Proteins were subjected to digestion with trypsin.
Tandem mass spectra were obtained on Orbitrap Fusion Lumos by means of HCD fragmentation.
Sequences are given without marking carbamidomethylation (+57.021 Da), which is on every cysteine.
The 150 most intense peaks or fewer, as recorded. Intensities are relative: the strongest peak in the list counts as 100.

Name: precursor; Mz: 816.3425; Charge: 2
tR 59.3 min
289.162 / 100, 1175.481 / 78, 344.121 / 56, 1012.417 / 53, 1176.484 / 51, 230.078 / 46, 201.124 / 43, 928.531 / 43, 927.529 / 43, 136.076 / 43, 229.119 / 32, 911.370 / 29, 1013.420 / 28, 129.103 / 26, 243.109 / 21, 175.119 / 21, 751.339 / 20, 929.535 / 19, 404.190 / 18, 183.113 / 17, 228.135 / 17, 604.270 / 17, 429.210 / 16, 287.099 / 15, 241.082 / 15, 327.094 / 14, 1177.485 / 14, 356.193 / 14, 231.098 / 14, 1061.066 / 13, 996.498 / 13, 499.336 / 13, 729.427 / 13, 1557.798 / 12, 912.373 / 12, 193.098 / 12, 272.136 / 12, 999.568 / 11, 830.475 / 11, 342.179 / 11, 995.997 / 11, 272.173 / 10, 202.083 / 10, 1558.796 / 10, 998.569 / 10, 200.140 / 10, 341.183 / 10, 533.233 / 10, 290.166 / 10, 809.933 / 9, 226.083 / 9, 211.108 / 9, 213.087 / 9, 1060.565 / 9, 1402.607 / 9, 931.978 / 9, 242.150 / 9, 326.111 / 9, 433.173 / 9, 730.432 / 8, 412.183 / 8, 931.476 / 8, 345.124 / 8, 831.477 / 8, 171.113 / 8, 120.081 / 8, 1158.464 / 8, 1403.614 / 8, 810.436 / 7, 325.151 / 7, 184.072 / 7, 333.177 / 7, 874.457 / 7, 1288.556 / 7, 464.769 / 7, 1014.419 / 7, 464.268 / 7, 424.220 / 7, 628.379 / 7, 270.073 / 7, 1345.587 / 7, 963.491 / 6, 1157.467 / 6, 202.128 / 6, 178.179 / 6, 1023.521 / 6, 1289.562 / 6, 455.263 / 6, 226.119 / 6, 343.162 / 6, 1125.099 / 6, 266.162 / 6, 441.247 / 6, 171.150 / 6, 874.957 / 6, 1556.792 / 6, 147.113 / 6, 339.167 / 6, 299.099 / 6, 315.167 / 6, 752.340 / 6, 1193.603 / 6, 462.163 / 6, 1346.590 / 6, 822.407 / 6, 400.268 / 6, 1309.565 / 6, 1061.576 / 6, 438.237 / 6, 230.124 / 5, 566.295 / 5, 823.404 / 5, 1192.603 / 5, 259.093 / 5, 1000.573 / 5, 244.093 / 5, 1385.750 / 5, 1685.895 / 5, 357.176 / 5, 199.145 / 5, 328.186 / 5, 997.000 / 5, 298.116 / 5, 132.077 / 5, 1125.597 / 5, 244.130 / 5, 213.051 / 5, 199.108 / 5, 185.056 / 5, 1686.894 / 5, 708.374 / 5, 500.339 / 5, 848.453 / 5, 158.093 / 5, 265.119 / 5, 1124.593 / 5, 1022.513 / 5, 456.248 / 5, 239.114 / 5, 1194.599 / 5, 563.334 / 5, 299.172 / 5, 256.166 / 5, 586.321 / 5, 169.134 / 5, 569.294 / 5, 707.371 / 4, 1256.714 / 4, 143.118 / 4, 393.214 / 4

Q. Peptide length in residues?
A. 14 residues in total.

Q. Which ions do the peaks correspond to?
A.
- y1 +R, 175.119
- y2 +N, 289.162
- y3 +N[Deamidated], 404.190
- y4 +E, 533.233
- y5 +A, 604.270
- y6 +F, 751.339
- y7 +C, 911.370
- y8 +T, 1012.417
- y9 +Y, 1175.481
- y10 +I, 1288.556
- y11 +G, 1345.587
- y12 +G, 1402.607
- b2 +ND, 230.078
- b3 +G, 287.099
- b4 +G, 344.121
- y1-NH3, 158.093
- y2-NH3, 272.136
- y9-H2O, 1157.467
- y9-NH3, 1158.464
- b2-NH3, 213.051
- b3-NH3, 270.073
- b4-H2O, 326.111
- b4-NH3, 327.094
- a2, 202.083
- internal GI-CO, 143.118
- internal GI, 171.113
- internal GGI, 228.135
- internal YT, 265.119
- internal DGGI, 343.162
- immonium F, 120.081
- immonium Y, 136.076
- y2 iso1, 290.166
- b4 iso1, 345.124
- y6 iso1, 752.340
- y7 iso1, 912.373
- y8 iso1, 1013.420
- y8 iso2, 1014.419
- y9 iso1, 1176.484
- y9 iso2, 1177.485
- y10 iso1, 1289.562
- y11 iso1, 1346.590
- y12 iso1, 1403.614

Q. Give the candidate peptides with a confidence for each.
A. NDGGIYTCFAEN[Deamidated]NR
ID confidence: 99%
Other contenders: -

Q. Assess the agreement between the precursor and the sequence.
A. Using the theoretical m/z of 816.3414, one obtains an error of +1.4 ppm.